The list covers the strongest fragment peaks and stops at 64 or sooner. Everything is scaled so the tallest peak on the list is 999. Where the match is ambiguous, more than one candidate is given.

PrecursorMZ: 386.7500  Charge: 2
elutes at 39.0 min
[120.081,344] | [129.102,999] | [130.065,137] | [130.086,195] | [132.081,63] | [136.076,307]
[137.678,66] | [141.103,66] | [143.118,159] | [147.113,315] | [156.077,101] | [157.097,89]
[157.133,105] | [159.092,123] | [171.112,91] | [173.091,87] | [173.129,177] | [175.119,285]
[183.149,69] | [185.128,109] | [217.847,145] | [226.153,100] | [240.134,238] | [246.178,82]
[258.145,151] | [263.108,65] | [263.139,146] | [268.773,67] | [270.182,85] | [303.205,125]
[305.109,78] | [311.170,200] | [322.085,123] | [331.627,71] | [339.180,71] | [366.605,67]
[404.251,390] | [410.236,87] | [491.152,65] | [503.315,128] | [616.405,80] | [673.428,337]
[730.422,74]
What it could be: {"VGLVTGVK": "99%"}
Mods: none | Molecular formula: C35H65N9O10 | Bonds covered: 7 of 7 | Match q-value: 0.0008 | Precursor neutral mass: 771.485 Da | Order taken from the database: none
Annotated peaks:
a2+: 129.102
y1-NH3+: 130.086
internal GL-CO: 143.118
y1+: 147.113
b2+: 157.097
internal GL: 171.112
internal VTG-H2O: 240.134
y2+: 246.178
internal VTG: 258.145
b3+: 270.182
y3+: 303.205
y4+: 404.251
y5+: 503.315
y6+: 616.405
y7+: 673.428

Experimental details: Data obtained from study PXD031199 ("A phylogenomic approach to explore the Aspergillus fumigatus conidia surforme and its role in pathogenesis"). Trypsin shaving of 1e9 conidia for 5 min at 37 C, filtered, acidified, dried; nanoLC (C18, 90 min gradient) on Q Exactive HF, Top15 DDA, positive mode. Protein cleavage by trypsin. Spectra were acquired on Q Exactive HF.